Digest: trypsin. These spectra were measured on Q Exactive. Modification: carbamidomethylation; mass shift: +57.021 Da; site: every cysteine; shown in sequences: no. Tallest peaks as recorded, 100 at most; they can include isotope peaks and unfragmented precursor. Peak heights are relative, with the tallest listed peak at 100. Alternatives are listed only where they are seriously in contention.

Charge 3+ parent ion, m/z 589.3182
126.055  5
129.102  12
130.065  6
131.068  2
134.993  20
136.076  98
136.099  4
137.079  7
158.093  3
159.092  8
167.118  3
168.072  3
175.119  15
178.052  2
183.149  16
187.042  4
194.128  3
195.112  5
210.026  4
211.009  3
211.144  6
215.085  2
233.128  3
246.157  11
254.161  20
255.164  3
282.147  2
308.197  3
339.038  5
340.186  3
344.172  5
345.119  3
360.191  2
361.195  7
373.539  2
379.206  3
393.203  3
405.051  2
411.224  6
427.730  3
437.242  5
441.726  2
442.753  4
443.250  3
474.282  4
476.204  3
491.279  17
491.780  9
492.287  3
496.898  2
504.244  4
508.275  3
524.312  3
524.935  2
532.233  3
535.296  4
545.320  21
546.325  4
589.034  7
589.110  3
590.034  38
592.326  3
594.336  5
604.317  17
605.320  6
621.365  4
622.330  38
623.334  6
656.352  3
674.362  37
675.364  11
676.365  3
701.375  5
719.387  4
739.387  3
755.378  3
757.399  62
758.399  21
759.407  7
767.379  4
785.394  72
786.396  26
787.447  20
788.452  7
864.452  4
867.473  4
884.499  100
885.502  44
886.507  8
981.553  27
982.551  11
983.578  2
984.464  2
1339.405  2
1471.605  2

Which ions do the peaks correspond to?
136.076  imm(Y)
137.079  imm(Y) iso1
158.093  y1-NH3
159.092  imm(W)
167.118  int PP-CO
175.119  y1
183.149  int PI-CO
195.112  int PP
211.144  int PI
254.161  b2
255.164  b2 iso1
282.147  int PPS
308.197  int PPI
340.186  int PIE
344.172  y2-NH3
361.195  y2
393.203  b7²⁺
411.224  int PIEA
437.242  int PPIE
441.726  b8²⁺
442.753  y7²⁺
443.250  y7²⁺ iso1
474.282  y3
491.279  y8²⁺
491.780  y8²⁺ iso1
508.275  int PPIEA
535.296  b5
545.320  y4
546.325  y4 iso1
594.336  a6
604.317  b6-H2O
605.320  b6-H2O iso1
621.365  int PPIEAL
622.330  b6
623.334  b6 iso1
656.352  y5-H2O
674.362  y5
675.364  y5 iso1
676.365  y5 iso2
757.399  a7
758.399  a7 iso1
759.407  a7 iso2
767.379  b7-H2O
785.394  b7
786.396  b7 iso1
787.447  y6
788.452  y6 iso1
867.473  y7-NH3
884.499  y7
885.502  y7 iso1
886.507  y7 iso2
981.553  y8
982.551  y8 iso1

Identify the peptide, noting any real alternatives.
PRPPSSYPPIEALWR
Confidence: 0.99

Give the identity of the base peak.
m/z 884.499 = y7; the last 7 residues (PIEALWR), charge 1+.

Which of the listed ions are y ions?
y1, y2, y3, y4, y5, y6, y7 and y8.

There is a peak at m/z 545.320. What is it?
m/z 545.320 represents y4, namely the last 4 residues (ALWR), charge 1+.

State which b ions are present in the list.
b2, b5, b6, b7 and b8.